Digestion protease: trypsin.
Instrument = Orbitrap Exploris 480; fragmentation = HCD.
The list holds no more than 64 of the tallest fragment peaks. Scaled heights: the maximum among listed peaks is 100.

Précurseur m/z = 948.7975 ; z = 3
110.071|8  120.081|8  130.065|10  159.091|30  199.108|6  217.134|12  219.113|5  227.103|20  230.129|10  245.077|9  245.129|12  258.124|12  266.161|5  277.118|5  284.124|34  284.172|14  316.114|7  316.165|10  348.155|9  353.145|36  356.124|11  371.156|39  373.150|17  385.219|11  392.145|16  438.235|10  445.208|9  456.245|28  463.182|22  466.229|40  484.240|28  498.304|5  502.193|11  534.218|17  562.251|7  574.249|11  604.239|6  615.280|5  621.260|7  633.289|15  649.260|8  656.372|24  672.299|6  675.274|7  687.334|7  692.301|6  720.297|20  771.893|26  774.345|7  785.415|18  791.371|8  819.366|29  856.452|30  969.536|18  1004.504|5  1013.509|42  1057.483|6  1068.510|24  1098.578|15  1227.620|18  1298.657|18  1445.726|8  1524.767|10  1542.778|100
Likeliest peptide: WADEFAVPEGSIPFAEELAEGTLTHK
Estimated probability: 0.99
Precursor error: +1.9 ppm
Neutral mass: 2843.371 Da
Order not shown by the fragments: W1-A2, P8-I12, G21-T22, H25-K26
Labelled peaks: y2 284.172, y3 385.219, y4 498.304, y6 656.372, y7 785.415, y8 856.452, y9 969.536, y10 1098.578, y11 1227.620, y12 1298.657, y13 1445.726, y14 1542.778, y14^2+ 771.893, y19^2+ 1013.509, b2 258.124, b3 373.150, b4 502.193, b5 649.260, b6 720.297, b7 819.366, y2-18 266.161, y14-18 1524.767, y19-18^2+ 1004.504, a2 230.129, a6 692.301, a7 791.371, int PE-28 199.108, int PF-28 217.134, int FA 219.113, int PE 227.103, int DE 245.077, int PF 245.129, int EF 277.118, int PEG 284.124, int ADE 316.114, int PFA 316.165, int EFA 348.155, int PEGS 371.156, int DEF 392.145, int PFAE 445.208, int ADEF 463.182, int PEGSI 484.240, int PFAEE 574.249, int PFAEEL 687.334, imm(H) 110.071, imm(F) 120.081, imm(W) 159.091